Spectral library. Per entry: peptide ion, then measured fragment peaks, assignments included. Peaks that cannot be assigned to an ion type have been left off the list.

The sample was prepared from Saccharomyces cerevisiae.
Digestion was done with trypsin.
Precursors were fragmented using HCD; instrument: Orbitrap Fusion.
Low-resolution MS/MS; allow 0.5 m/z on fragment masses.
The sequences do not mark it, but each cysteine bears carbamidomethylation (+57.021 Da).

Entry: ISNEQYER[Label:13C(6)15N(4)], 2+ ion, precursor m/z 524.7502
136.1 0.14 imm Y
173.1 0.42 a(2)
185.0 0.35 y(1)
201.1 0.29 b(2)
314.1 0.12 y(2)
477.3 0.33 y(3)
515.7 0.26 parent-H2O 2+
605.3 0.34 y(4)
606.2 0.12 y(4) isotope
734.3 0.25 y(5)
831.4 0.10 y(6)-NH3
848.3 0.59 y(6)
849.3 0.20 y(6) isotope
917.3 0.10 y(7)-H2O
918.4 0.18 y(7)-NH3
935.4 1.00 y(7)
936.3 0.47 y(7) isotope
Conf.: 0.99

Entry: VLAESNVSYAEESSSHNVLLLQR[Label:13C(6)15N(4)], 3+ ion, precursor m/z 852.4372
185.1 1.00 y(1)
213.1 0.63 b(2)
284.1 0.22 b(3)
313.1 0.13 y(2)
385.2 0.09 a(4)
426.3 0.18 y(3)
539.4 0.09 y(4)
652.4 0.15 y(5)
697.0 0.08 y(12) 2+
751.4 0.07 y(6)
761.5 0.08 y(13) 2+
797.2 0.20 y(14) 2+
865.6 0.11 y(7)
878.7 0.31 y(15) 2+
913.4 0.11 y(16)-NH3 2+ or y(16)-H2O 2+
922.2 0.96 y(16) 2+
971.7 0.26 y(17) 2+
1002.6 0.08 y(8)
1028.8 0.22 y(18) 2+
1072.2 0.48 y(19) 2+
1136.8 0.17 y(20) 2+
1172.3 0.16 y(21) 2+
Conf.: 0.99

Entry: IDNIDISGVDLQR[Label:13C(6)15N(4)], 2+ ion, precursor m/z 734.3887
185.0 0.28 y(1)
229.1 0.36 b(2)
343.1 0.76 b(3)
426.2 0.27 y(3)
428.2 0.28 a(4)
456.1 0.23 b(4)
554.2 0.28 b(5)-NH3
571.2 0.19 b(5)
697.4 0.43 y(6)
698.3 0.21 y(6) isotope
784.4 0.85 y(7)
785.4 0.44 y(7) isotope
897.5 0.45 y(8)
898.4 0.29 y(8) isotope
1012.5 1.00 y(9)
1013.5 0.70 y(9) isotope
Conf.: 0.99

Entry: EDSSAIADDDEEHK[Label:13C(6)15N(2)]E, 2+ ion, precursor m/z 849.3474
284.1 0.22 y(2)
314.1 0.20 b(3)-H2O
332.0 0.13 b(3)
401.0 0.23 b(4)-H2O
421.1 0.31 y(3)
472.1 0.64 b(5)-H2O
473.0 0.17 b(5)-H2O isotope
490.1 0.44 b(5)
491.2 0.17 b(5) isotope
585.2 0.16 b(6)-H2O
605.0 0.18 y(10) 2+
684.0 0.15 y(12) 2+
727.5 0.16 y(13) 2+
794.2 0.27 y(6)
840.2 0.26 parent-H2O 2+
841.1 0.45 parent-NH3 2+
1024.4 0.36 y(8)
1095.4 1.00 y(9)
1096.4 0.67 y(9) isotope
Conf.: 0.99

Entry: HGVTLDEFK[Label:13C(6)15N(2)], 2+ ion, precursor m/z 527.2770
120.1 0.63 imm F
137.1 1.00 y(1)-H2O
155.0 0.79 y(1)
195.1 0.87 b(2)
276.1 0.21 b(3)-H2O
284.1 0.17 y(2)-H2O
294.1 0.41 b(3)
302.2 0.91 y(2)
431.2 0.30 y(3)
518.2 0.28 parent-H2O 2+
623.3 0.42 b(6)
752.4 0.65 b(7)
760.4 0.40 y(6)
859.5 0.31 y(7)
860.4 0.18 y(7) isotope
916.4 0.88 y(8)
917.4 0.50 y(8) isotope
Conf.: 0.99